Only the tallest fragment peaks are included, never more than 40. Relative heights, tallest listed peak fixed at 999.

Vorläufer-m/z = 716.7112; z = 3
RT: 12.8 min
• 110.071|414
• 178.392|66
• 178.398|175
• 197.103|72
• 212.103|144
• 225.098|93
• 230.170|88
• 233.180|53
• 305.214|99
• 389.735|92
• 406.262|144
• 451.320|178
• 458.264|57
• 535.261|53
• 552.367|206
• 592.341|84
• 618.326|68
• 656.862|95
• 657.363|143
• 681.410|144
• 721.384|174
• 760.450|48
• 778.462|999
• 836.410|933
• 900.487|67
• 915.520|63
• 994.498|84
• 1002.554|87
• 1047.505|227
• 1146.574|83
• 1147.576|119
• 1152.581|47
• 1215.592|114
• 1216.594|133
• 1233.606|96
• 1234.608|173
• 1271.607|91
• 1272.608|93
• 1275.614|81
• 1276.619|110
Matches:
#1 (+304.21)-TWEDPNVSHPETK(+304.21), 99%
Modifications: a TMTpro tag on the N-terminus and a TMTpro tag on K13 | Formula: C83[13C]14H148N20[15N]4O30 | Error: -1.2 ppm | Intensity explained: 79% | Bonds covered: 11 of 12 | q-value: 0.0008 | Neutral mass: 2147.112 Da | Specificity: one end was not made by the enzyme
Assignments:
| m/z | ion |
|---|---|
| 451.320 | y1 |
| 552.367 | y2 |
| 681.410 | y3 |
| 778.462 | y4 |
| 389.735 | y4++ |
| 915.520 | y5 |
| 458.264 | y5++ |
| 1002.554 | y6 |
| 656.862 | y9++ |
| 406.262 | b1 |
| 592.341 | b2 |
| 721.384 | b3 |
| 836.410 | b4 |
| 1047.505 | b6 |
| 1146.574 | b7 |
| 1233.606 | b8 |
| 760.450 | y4-H2O |
| 1215.592 | b8-H2O |
| 197.103 | internal-SH-CO |
| 212.103 | internal-PN |
| 225.098 | internal-SH |
| 535.261 | internal-PNVSH |
| 110.071 | Imm-H |
| 305.214 | whole tag |
| 657.363 | y9++ isotope |
| 1216.594 | b8-H2O isotope |

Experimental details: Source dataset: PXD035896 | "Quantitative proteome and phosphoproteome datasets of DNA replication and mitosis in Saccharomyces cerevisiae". Material from Saccharomyces cerevisiae was analysed. The enzyme used for digestion was trypsin. Acquired with HCD fragmentation.